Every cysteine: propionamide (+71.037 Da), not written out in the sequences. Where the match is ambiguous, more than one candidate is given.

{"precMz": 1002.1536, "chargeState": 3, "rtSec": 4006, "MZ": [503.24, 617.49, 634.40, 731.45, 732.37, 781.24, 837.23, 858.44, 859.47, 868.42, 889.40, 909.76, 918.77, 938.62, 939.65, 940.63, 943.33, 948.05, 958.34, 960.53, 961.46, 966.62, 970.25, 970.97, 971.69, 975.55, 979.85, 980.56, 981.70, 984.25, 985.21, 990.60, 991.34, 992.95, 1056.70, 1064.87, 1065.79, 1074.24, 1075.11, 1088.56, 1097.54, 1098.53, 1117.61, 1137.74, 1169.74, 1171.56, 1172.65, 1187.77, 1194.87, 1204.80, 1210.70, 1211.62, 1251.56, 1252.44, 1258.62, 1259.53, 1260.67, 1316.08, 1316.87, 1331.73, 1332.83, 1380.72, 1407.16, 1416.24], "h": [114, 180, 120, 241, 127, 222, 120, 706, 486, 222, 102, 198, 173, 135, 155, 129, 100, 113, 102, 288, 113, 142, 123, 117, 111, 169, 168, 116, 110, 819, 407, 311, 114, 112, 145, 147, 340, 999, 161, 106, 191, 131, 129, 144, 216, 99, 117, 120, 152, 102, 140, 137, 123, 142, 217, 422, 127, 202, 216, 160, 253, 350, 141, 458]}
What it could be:
1. KDIEDSGIPTLYVEIDQQTQNNEQAR	99%
Modifications: none
Elemental formula: C126H202N36O49
Mass error: -1.1 ppm
Intensity explained: 37%
Bonds covered: 12 of 25
Protein: (R)-2-hydroxyisocaproyl-CoA dehydratase beta subunit (hadC, Q5U923)
Location: 337-362
Order not fixed by the main ion series: K1-I8, P9-T10, V13-E14, D16-Q17, E23-R26
Fragment matches:
* 503.24 = y4
* 617.49 = y5
* 731.45 = y6
* 732.37 = y6 isotope
* 781.24 = b14^2
* 837.23 = y14^2
* 858.44 = b8
* 859.47 = y7
* 918.77 = y15^2
* 960.53 = y8
* 961.46 = y8 isotope
* 1056.70 = b10
* 1074.24 = y18^2
* 1088.56 = y9
* 1137.74 = b20^2
* 1169.74 = b11
* 1194.87 = b21^2
* 1331.73 = y11
* 1332.83 = b12

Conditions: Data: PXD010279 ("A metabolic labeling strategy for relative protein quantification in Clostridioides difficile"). The sample derives from Clostridioides difficile 630. The study establishes 15N metabolic labeling for relative protein quantification in Clostridioides difficile 630Δerm. Cytosolic proteomes of cells grown in complex medium (BHI) and two minimal media (CDMM, CDCM), harvested in late exponential and early stationary phase in biological triplicates, were spiked with a 15N-labelled heavy standard and compared with label-free quantification (NSAF, LFQ). The sample: strain: 630Δerm; material: cells; extract: cytosolic protein fraction; medium: brain heart infusion (BHI) complex medium; time: late exponential phase; internal standard: 15N-labelled cells grown on 15N-CDCM. Proteolysis: trypsin. These are CID spectra acquired on LTQ Orbitrap Velos. Fragments were measured at unit resolution, so match them within 0.5 m/z.